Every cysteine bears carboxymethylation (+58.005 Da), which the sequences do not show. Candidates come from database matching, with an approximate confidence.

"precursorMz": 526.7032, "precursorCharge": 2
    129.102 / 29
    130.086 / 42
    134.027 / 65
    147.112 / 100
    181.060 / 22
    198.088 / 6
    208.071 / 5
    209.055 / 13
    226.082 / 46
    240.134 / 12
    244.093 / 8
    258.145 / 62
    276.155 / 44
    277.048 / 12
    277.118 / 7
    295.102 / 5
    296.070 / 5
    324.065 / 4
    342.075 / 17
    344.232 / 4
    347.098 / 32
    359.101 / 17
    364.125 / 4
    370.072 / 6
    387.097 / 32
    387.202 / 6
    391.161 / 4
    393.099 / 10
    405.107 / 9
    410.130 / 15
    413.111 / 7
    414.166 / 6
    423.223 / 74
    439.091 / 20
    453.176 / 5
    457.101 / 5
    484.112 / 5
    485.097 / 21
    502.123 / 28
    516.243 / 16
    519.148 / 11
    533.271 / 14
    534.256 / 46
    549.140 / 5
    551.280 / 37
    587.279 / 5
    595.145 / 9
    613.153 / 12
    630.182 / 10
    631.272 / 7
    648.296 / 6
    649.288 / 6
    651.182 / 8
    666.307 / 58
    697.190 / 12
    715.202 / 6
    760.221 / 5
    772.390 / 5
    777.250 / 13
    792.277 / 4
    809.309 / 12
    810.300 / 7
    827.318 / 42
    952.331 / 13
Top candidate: [-17.0265]-QNCDQFEK
Certainty: almost certain, 99%
Elemental formula: C43H61N11O18S
Intensity explained: 72%
Order not fixed by the main ion series: Q1-N2
Peak identities:
147.112 → y1
276.155 → y2
423.223 → y3
551.280 → y4
666.307 → y5
827.318 → y6
414.166 → y6(2+)
226.082 → b2
387.097 → b3
502.123 → b4
630.182 → b5
777.250 → b6
129.102 → y1-H2O
130.086 → y1-NH3
258.145 → y2-H2O
533.271 → y4-H2O
534.256 → y4-NH3
648.296 → y5-H2O
809.309 → y6-H2O
810.300 → y6-NH3
208.071 → b2-H2O
209.055 → b2-NH3
370.072 → b3-NH3
484.112 → b4-H2O
485.097 → b4-NH3
613.153 → b5-NH3
760.221 → b6-NH3
198.088 → a2
359.101 → a3
244.093 → internal DQ
277.048 → internal CD
277.118 → internal FE
391.161 → internal DQF
405.107 → internal CDQ
519.148 → internal NCDQ

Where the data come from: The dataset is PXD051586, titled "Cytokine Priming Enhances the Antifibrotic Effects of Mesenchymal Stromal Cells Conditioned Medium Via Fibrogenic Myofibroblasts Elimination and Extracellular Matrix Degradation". The sample was obtained from Homo sapiens. Experimental condition: strain: adipose-derived mesenchymal stromal cells; material: conditioned medium; treatment: none (resting); extract: proteins retained on 3 kDa filter. Digestion of the proteins employed trypsin. Instrument for these spectra: Orbitrap Fusion.